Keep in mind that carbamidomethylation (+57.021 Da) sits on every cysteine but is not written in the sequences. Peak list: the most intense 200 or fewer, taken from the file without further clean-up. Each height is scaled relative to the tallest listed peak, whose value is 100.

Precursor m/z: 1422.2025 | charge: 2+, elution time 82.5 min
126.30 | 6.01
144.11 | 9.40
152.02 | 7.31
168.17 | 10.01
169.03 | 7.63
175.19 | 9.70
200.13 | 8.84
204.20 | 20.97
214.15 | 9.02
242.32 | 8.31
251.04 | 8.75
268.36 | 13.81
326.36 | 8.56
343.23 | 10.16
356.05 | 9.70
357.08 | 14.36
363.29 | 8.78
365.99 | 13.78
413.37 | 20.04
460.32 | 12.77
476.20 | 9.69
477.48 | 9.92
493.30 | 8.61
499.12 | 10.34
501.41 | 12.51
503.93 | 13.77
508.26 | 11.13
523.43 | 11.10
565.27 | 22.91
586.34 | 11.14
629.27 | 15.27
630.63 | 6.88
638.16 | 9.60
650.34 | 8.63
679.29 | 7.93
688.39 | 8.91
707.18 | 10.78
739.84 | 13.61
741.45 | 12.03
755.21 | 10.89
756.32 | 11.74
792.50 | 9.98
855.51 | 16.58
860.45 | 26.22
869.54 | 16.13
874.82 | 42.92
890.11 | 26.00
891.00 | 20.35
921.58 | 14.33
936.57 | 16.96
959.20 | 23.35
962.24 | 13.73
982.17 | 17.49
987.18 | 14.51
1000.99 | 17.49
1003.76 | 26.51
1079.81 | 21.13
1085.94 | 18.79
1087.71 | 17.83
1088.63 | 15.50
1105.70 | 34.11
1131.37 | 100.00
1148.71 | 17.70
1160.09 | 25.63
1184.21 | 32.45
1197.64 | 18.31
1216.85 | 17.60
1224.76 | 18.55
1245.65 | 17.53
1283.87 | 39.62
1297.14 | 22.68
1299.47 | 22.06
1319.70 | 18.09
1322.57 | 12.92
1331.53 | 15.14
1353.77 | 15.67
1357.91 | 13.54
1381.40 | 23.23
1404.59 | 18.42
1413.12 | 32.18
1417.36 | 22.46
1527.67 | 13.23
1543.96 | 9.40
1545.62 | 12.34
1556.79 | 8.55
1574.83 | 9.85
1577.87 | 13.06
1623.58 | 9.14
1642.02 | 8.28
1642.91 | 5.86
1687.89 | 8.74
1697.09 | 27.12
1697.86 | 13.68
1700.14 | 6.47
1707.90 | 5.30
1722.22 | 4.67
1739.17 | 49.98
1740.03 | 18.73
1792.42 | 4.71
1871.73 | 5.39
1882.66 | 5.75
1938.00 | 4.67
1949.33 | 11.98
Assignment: YSGSSTPASGPIPGGPTIQVDWSLNQAR (almost certain)
PTMs: none; Formula: C124H191N35O42; Calculated mass: 2842.3886 Da; Precursor error: +0.7 ppm; Intensity explained: 24%; Backbone bonds with an ion: 9 of 27; Stretches of unproven order: Y1-T6, P7-S9, P11-I12, G14-I18, Q19-D21, S23-A27
Matched peaks: y1 175.19, y6 688.39, y7 874.82, y10 1216.85, y15 1642.02, y16 1739.17, y18 1949.33, y19++ 1003.76, y22++ 1131.37, b12 1105.70, y16-NH3 1722.22, b12-H2O 1087.71, precursor-H2O++ 1413.12, y15 isotope 1642.91, y16 isotope 1740.03

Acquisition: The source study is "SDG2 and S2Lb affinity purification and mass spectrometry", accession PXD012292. The specimen is from Arabidopsis thaliana. Recorded for this sample: material: seedlings; time: 10 days old. Digestion was done with trypsin. MS/MS acquired on Orbitrap Fusion. Fragments were measured at unit resolution, so match them within 0.5 m/z.